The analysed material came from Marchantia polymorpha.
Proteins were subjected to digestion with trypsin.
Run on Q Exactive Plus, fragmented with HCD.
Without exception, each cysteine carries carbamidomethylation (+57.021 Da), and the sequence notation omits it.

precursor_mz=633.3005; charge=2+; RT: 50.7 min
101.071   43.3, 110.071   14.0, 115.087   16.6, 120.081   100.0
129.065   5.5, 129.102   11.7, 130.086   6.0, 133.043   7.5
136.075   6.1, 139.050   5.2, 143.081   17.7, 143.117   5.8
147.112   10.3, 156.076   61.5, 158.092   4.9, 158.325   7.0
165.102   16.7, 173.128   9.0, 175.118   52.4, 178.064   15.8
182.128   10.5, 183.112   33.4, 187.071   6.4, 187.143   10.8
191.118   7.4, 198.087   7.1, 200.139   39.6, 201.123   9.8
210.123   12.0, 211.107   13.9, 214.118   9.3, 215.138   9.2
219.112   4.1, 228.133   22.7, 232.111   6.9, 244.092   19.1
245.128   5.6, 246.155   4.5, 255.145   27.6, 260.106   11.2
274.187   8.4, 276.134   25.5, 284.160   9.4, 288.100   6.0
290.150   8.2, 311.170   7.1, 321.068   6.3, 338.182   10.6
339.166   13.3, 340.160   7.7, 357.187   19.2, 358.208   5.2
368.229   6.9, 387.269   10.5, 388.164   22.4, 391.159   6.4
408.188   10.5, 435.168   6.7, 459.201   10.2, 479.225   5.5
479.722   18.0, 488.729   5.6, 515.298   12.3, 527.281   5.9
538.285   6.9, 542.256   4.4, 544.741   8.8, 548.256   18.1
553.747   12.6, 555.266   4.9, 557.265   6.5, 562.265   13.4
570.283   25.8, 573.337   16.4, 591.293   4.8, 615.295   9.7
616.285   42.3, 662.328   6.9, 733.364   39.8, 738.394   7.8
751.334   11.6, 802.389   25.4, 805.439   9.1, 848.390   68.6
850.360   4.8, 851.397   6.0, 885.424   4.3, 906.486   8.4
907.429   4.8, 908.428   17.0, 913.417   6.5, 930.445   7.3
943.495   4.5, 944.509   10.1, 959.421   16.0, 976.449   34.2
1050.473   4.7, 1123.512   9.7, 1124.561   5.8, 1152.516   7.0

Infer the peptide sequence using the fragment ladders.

A neutral mass of 1264.586 Da follows from the precursor at m/z 633.3005 with charge 2+.

y ladder, starting at 19.018 for water plus a proton, read from the C-terminus:
y1 175.118: +156.100 = R
y2 274.187: +99.069 = V
y3 387.269: +113.082 = L/I
y ion 573.337: +186.068 = tentatively W, or A + D, or E + G, order unknown
y ion 733.364: +160.027 = C(+57.02)
y ion 848.390: +115.026 = D
y ion 976.449: +128.059 = Q
y ion 1123.512: +147.063 = F
Step from the last y ion to MH+: 142.08 = perhaps A + A

b ladder as read from the N-terminus, with a proton (1.007) as the base:
b2 143.081: +142.074 = perhaps A + A
b3 290.150: +147.069 = F

That gives <142.074>FQDC<186.068>LVR; these steps do not settle the rest. I and L are not distinguished.

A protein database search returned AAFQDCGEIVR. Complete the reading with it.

142.074 = AA (calculated 142.074)
186.068 = GE (calculated 186.064)
Total: 1264.587 Da calculated, 1264.586 Da from the precursor.

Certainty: very strong, 99%
Annotation:
immonium Q 101.07
a2 115.09
immonium F 120.08
immonium C(cam) 133.04
b2 143.08
y1-NH3 158.09
y1 175.12
y2 274.19
b3 290.15
y3 387.27
internal-FQD 391.16
y8-H2O++ 479.72
y8++ 488.73
y9-NH3++ 553.75
y9++ 562.27
y5 573.34
y6 733.36
y7 848.39
y8-NH3 959.42
y8 976.45
y9 1123.51